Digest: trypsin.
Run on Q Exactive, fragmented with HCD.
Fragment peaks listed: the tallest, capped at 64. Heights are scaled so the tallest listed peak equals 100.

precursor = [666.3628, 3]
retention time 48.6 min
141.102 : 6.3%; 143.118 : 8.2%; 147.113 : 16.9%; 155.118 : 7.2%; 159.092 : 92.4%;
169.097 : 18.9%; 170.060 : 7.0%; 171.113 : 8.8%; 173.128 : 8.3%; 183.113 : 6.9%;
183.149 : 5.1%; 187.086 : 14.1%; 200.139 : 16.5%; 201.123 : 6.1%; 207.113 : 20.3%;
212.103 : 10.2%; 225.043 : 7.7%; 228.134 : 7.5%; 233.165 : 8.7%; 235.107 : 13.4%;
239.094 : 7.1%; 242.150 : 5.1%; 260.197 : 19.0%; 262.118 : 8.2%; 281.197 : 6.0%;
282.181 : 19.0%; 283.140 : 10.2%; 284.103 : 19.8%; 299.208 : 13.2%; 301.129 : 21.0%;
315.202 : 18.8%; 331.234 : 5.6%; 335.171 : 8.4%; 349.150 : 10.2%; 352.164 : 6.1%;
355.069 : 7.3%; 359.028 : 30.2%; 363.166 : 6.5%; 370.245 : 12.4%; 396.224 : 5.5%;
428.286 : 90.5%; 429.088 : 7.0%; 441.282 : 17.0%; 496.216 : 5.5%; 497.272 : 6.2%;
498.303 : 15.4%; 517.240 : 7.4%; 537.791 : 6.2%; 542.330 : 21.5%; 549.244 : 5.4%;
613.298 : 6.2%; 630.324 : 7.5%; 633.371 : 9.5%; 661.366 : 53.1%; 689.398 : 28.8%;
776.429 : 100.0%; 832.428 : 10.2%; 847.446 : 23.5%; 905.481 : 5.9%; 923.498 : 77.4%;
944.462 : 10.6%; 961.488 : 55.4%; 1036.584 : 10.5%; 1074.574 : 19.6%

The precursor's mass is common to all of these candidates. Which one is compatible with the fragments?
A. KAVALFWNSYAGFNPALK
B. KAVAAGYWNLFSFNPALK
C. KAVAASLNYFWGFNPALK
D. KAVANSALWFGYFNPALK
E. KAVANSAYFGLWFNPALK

B. Count the b and y ions that match: 9 for A, 19 for B, 10 for C, 9 for D and 9 for E.

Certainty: very high, 99%
Fragment annotation: b3-H2O 2+ at 141.10, internal AV-CO at 143.12, y1 at 147.11, imm W at 159.09, internal PA at 169.10, internal AV at 171.11, b2-NH3 at 183.11, b2 at 200.14, internal FS-CO at 207.11, internal NP at 212.10, internal NL at 228.13, internal FS at 235.11, internal AVA at 242.15, y2 at 260.20, internal FN at 262.12, b3-H2O at 281.20, b3-NH3 at 282.18, internal NPA at 283.14, b3 at 299.21, internal WN at 301.13, y3 at 331.23, internal SFN at 349.15, internal AAGY at 363.17, b4 at 370.25, internal NPAL at 396.22, y4 at 428.29, b5 at 441.28, internal FSFN at 496.22, b6 at 498.30, b10 2+ at 537.79, y5 at 542.33, a7 at 633.37, b7 at 661.37, y6 at 689.40, y7 at 776.43, b8 at 847.45, y8-H2O at 905.48, y8 at 923.50, b9-NH3 at 944.46, b9 at 961.49, y9 at 1036.58, b10 at 1074.57